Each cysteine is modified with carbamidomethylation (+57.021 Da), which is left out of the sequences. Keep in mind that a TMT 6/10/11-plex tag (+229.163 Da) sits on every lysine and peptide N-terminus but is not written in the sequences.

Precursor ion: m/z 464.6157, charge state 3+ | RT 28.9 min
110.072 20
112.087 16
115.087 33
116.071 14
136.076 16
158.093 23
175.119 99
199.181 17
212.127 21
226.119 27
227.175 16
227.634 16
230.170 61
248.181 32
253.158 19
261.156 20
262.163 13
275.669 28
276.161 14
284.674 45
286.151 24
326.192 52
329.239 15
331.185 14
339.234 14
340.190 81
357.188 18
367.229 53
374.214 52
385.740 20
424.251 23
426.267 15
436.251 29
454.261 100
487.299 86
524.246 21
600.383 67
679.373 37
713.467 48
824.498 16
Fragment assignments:
- 175.119: y1
- 374.214: y3
- 487.299: y4
- 600.383: y5
- 713.467: y6
- 367.229: b1
- 454.261: b2
- 227.634: b2 2+
- 276.161: b3 2+
- 679.373: b4
- 340.190: b4 2+
- 158.093: y1-NH3
- 286.151: y2-NH3
- 357.188: y3-NH3
- 824.498: y7-NH3
- 436.251: b2-H2O
- 331.185: b4-H2O 2+
- 339.234: a1
- 426.267: a2
- 199.181: int LL-CO
- 226.119: int PQ
- 227.175: int LL
- 110.072: immonium H
- 112.087: immonium R-NH3
- 230.170: tag ion
Proposed peptide: HSPQLLLAQR
Reliability: 0.99
Alternative assignments: -
PTMs: only the fixed ones; Formula: C59[13C]4H107N18[15N]O16; Calculated mass: 1390.8248 Da; Mass error: +0.4 ppm; Bond coverage: 8 of 9; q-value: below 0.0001; Observed mass: 1390.825 Da; Order not fixed by the main ion series: A8-Q9

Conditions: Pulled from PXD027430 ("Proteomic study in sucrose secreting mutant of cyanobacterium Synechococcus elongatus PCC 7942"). Sample from Synechococcus elongatus PCC 7942 = FACHB-805. Conditions of this sample: strain: PCC 7942. Proteins were digested with trypsin. The data come from Q Exactive HF.